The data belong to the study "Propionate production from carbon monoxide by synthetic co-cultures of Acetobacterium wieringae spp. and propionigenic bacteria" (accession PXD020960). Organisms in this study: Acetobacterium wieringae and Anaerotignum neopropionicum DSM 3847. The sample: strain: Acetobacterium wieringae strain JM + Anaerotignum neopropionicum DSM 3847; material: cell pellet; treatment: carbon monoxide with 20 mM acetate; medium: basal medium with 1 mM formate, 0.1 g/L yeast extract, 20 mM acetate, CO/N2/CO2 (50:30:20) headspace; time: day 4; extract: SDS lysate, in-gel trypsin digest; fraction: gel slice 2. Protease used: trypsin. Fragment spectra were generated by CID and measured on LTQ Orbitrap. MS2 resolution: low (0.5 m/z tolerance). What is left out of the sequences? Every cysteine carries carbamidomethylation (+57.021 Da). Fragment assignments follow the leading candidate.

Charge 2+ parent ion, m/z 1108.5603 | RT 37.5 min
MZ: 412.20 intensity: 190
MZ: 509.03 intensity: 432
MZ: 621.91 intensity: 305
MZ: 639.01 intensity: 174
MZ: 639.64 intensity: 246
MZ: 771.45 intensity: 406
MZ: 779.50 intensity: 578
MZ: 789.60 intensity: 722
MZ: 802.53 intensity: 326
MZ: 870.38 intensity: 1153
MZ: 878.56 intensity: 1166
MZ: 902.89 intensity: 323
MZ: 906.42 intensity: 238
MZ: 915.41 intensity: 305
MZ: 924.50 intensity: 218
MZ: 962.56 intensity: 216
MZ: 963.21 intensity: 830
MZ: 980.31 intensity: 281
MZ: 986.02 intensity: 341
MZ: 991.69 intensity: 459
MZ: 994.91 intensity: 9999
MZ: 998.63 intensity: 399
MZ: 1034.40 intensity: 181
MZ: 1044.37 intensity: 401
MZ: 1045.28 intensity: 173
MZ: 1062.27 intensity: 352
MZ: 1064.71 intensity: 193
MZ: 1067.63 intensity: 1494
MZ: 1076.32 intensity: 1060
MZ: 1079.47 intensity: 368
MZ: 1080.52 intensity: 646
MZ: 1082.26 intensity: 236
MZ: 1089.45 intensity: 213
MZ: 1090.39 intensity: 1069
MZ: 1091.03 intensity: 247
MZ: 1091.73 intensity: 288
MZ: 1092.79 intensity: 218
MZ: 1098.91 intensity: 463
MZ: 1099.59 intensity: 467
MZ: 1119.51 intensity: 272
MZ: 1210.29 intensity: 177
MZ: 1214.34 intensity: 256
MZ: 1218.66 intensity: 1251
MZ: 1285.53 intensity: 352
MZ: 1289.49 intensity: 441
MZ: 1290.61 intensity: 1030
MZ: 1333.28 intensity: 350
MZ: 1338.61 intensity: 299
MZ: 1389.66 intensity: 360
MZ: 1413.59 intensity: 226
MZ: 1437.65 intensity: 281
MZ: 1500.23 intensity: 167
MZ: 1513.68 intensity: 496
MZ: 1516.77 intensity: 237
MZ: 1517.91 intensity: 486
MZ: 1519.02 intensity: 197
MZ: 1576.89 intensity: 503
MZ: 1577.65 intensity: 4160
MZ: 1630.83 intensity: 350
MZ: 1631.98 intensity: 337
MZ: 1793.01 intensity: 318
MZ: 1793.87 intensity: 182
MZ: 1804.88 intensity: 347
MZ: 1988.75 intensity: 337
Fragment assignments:
| m/z | ion |
|---|---|
| 994.91 | y20²⁺ |
| 1577.65 | y15 |
| 1218.66 | y12 |
| 878.56 | y8 |
| 789.60 | y15²⁺ |
| 1080.52 | b11-NH3 |
| 779.50 | y7 |
| 1099.59 | p-H2O²⁺ |
| 991.69 | y9 |
| 998.63 | b10 |
| 1804.88 | y18 |
| 1793.01 | b18-H2O |
| 1338.61 | b14 |
| 1437.65 | b15 |
| 1119.51 | y11 |
| 639.64 | b7 |
Leading candidate: QVPSGGLPM(+15.99)DVGAIVCNVSTAK (0.99)
PTMs: oxidation on M9 | Error: +3.8 ppm | Share of listed intensity explained: 53% | Cleavages seen: 8 of 21 | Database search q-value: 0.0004 | Precursor neutral mass: 2215.106 Da